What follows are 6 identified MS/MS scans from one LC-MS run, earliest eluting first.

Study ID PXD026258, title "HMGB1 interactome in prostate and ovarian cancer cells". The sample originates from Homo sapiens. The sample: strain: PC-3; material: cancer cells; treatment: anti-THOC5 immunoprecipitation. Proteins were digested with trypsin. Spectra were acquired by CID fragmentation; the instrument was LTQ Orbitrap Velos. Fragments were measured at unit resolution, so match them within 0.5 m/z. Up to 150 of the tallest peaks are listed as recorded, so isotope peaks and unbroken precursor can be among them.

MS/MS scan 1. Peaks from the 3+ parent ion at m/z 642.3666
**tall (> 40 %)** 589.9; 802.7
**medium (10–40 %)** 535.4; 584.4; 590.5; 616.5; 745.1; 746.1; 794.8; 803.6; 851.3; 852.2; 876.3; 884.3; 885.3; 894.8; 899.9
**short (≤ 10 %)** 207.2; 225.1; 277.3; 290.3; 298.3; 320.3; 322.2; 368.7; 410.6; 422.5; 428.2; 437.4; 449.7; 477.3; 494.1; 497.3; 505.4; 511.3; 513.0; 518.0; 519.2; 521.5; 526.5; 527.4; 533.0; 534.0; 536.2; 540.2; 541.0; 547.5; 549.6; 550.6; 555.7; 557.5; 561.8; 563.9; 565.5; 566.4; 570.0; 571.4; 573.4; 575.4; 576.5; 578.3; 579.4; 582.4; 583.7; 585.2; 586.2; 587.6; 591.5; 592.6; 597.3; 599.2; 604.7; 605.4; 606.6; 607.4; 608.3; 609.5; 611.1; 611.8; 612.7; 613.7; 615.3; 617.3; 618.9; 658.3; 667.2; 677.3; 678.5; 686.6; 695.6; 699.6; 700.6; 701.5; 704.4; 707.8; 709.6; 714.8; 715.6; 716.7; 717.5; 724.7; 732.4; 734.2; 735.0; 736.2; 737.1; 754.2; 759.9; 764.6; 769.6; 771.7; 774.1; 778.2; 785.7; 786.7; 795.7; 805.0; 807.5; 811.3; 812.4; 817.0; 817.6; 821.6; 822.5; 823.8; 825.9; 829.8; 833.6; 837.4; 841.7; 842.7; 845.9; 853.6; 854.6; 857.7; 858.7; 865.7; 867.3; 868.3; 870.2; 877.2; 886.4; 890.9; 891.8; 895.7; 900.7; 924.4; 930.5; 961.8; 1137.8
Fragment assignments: b2 = 225.1, b17^3 = 584.4, y13^2 = 716.7, y14^2 = 745.1, y15^2 = 794.8, y16^2 = 851.3, b17-H2O^2 = 867.3, b17^2 = 876.3, y17^2 = 894.8
Hits:
1) HSLVGPQQLGGRPAPVRR (prob. 0.99)

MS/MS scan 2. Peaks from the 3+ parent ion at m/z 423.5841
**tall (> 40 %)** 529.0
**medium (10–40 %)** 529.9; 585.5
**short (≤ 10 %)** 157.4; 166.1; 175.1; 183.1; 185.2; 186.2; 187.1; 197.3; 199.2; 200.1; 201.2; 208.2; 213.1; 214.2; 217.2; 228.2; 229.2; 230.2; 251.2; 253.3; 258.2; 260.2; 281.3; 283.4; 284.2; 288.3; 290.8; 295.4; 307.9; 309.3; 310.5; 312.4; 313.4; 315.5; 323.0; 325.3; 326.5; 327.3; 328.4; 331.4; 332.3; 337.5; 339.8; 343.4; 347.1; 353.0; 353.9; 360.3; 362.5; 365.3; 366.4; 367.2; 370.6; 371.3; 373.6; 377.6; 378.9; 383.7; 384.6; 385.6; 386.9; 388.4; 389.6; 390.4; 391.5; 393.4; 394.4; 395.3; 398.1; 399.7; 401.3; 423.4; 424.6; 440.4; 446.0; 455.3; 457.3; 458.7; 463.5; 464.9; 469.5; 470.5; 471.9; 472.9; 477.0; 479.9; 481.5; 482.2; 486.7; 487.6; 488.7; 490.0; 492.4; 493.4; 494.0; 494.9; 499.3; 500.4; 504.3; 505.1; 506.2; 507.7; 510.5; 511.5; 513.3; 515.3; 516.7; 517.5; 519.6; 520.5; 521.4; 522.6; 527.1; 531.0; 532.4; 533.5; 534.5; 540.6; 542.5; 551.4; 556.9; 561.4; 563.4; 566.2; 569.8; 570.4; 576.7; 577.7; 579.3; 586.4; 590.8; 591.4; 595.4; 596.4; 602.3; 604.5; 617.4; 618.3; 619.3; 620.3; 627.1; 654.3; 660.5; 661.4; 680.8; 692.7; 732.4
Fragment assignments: a2 = 185.2, b2 = 213.1, b3 = 327.3, y8^2 = 471.9, y9^2 = 529.0, y10^2 = 585.5
Hits:
1) VLNLGQALERR (prob. 0.90)

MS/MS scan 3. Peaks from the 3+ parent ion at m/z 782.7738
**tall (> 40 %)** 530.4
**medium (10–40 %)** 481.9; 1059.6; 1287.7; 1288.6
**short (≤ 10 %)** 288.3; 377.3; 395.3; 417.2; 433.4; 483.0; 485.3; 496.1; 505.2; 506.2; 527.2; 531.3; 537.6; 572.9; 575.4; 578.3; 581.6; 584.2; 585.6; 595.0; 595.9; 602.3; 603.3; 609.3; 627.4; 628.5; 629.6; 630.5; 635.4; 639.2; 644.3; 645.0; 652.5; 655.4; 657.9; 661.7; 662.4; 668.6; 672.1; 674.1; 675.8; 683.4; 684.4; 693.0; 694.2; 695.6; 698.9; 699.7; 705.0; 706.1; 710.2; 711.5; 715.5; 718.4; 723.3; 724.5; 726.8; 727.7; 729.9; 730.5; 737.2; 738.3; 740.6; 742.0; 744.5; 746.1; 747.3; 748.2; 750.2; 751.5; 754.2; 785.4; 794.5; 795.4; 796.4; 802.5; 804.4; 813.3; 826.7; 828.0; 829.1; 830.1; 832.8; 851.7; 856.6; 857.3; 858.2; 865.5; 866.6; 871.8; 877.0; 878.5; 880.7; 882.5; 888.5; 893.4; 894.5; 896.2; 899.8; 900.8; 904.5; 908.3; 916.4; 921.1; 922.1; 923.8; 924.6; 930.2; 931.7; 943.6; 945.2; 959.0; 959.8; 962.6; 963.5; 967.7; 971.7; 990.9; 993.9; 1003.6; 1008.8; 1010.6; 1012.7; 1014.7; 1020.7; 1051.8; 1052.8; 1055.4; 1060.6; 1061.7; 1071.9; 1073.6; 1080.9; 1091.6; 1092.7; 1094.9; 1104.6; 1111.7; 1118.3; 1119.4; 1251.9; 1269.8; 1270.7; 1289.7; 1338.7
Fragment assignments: y8^2 = 433.4, y9^2 = 481.9, y10^2 = 530.4, y5 = 584.2, y12^2 = 628.5, b14-H2O^2 = 635.4, b14^2 = 644.3, y6 = 655.4, b15^2 = 693.0, y14-H2O^2 = 718.4, y7-NH3 = 751.5, y8 = 865.5, y8 M+1 = 866.6, b10 = 893.4, b10 M+1 = 894.5, y9 = 962.6, y9 M+1 = 963.5, y10 = 1059.6, y10 M+1 = 1060.6, b12 = 1091.6, b12 M+1 = 1092.7, b14 = 1287.7, b14 M+1 = 1288.6
Hits:
1) APGTSAPTPLPTPVPPPLAPAQLR (prob. 0.90)

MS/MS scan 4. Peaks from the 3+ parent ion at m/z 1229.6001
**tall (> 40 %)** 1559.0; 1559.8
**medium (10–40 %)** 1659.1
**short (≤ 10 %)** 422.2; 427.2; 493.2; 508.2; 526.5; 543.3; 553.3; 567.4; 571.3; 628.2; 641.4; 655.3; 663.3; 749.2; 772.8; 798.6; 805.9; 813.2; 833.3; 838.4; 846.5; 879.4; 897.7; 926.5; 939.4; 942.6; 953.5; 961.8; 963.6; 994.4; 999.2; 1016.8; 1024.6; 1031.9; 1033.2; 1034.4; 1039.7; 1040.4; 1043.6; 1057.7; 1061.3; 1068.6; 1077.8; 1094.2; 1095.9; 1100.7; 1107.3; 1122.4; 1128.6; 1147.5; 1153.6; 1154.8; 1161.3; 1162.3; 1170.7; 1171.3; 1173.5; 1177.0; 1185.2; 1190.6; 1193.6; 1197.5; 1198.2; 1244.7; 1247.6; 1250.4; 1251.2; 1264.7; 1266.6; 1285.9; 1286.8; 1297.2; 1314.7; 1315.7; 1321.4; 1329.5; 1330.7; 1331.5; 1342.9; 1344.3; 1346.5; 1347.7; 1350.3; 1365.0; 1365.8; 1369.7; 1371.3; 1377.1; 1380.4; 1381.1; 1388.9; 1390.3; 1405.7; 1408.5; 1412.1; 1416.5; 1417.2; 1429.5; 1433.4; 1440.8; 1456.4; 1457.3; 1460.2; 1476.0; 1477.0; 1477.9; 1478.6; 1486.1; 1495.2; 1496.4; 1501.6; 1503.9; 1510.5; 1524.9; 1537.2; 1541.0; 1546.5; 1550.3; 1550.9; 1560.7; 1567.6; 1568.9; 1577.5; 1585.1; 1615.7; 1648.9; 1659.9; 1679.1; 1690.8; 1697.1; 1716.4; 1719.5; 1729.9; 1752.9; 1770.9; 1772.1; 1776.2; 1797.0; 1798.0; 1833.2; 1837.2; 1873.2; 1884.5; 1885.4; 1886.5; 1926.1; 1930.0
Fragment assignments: y25^2 = 1285.9, y26^2 = 1329.5, y27^2 = 1365.0, y28^2 = 1416.5, y31^2 or b32^2 = 1559.0, y32^2 = 1615.7, y33^2 = 1659.1
Hits:
1) VASISLPTSCASAGTQCLISGWGNTKSSGTSYPDVLK (prob. 0.90)

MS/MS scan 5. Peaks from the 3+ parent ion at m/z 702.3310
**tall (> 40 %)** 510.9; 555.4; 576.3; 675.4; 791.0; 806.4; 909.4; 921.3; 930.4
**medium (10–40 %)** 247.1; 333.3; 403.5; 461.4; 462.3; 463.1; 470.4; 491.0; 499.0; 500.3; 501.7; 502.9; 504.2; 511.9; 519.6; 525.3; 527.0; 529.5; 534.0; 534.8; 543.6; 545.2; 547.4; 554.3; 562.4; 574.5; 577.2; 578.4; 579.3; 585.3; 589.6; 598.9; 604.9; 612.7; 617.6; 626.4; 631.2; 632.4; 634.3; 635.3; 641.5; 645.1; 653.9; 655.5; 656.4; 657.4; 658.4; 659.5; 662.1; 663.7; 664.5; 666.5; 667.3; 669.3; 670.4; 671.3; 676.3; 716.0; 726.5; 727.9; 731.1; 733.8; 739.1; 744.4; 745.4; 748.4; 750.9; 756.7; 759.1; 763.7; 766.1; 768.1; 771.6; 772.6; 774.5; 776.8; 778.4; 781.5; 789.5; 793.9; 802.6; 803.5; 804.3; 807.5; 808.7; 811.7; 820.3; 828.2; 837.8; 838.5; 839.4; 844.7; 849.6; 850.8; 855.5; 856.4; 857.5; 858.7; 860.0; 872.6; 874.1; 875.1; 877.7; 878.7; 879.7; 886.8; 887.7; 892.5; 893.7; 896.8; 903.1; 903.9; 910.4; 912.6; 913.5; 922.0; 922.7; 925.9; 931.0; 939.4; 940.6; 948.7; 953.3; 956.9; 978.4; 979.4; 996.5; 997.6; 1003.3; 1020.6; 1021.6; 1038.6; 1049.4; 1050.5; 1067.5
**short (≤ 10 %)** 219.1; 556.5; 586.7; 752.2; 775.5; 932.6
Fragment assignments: b2 = 247.1, y3 = 333.3, y4 = 462.3, y9^2 = 499.0, b9-H2O^2 = 510.9, b10^2 = 555.4, b5 = 562.4, y5 = 576.3, y5 M+1 = 577.2, y12^2 = 634.3, b12-H2O^2 = 641.5, b6 = 675.4, b6 M+1 = 676.3, y13^2 = 716.0, y14^2 = 772.6, y7 = 806.4, y7 M+1 = 807.5, b7 = 838.5, y8 = 909.4, y8 M+1 = 910.4, b17^2 = 922.7, y17^2 = 930.4, y9 = 996.5, y9 M+1 = 997.6, b9 = 1038.6, y10 = 1067.5
Hits:
1) VFSDIIYTVASCTENEASR (prob. 0.90)

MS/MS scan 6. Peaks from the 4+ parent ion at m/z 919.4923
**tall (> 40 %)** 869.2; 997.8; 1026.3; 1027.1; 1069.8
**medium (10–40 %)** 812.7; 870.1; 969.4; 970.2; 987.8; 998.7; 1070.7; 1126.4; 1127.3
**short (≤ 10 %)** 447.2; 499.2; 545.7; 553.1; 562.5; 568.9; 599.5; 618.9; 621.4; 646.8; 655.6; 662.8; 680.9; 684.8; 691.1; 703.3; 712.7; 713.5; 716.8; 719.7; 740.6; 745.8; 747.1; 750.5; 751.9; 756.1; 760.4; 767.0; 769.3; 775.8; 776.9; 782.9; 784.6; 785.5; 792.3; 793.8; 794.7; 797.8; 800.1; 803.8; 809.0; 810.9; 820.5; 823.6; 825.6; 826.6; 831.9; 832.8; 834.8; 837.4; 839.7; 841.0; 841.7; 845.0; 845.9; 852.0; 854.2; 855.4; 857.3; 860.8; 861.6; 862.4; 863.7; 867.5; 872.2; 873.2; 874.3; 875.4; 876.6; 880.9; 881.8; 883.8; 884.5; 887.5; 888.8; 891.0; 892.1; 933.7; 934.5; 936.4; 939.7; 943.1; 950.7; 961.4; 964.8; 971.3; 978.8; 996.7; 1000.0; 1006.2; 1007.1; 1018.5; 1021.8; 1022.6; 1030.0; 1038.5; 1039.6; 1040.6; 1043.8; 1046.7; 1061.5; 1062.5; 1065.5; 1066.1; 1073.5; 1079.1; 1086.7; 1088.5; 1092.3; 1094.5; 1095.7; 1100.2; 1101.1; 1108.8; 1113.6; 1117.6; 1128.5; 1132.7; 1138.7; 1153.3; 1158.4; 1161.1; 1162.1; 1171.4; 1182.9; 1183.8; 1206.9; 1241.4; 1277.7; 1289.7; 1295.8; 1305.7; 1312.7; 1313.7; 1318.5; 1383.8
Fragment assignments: b28-H2O^3 = 987.8, y19^2 = 997.8, b20^2 = 1069.8, b21^2 = 1126.4, b22^2 = 1182.9
Hits:
1) KDNTGYDLKQLFIGSEGTLGIITTVSILCPPKPR (prob. 0.85)